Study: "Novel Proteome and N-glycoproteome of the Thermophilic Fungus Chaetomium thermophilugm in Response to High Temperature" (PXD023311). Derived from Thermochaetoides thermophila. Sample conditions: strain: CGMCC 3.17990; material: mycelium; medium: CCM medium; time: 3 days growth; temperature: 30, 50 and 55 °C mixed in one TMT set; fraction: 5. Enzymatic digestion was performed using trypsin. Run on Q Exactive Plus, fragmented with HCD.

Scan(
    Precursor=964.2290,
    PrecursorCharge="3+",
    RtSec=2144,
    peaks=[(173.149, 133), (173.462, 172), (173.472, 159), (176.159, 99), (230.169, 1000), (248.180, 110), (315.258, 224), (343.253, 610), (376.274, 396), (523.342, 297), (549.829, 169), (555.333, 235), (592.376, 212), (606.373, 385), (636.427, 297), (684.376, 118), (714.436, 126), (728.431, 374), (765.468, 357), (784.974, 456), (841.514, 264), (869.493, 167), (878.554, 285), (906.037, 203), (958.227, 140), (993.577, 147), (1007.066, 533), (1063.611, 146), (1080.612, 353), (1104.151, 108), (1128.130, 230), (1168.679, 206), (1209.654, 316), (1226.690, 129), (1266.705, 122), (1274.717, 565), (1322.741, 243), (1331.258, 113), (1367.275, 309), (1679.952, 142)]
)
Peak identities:
y1	376.274
y2	523.342
y3	636.427
y4	765.468
y5	878.554
y6	993.577
y7	1080.612
y8	1209.654
y9	1322.741
y12	1679.952
y15++	1168.679
y17++	1274.717
b1	343.253
b3	555.333
b5++	549.829
b6++	606.373
b8++	728.431
b9++	784.974
b10++	841.514
b11++	906.037
b13++	1007.066
b14++	1063.611
b15++	1128.130
a1	315.258
precursor-H2O+++	958.227
int. PDE(cam)K(tmt)L	869.493
tag ion	230.169
Possible peptides:
  (tmt)-LPDE(cam)K(tmt)LPFLLESDIELFK(tmt), 65%
Precursor neutral mass: 2889.665 Da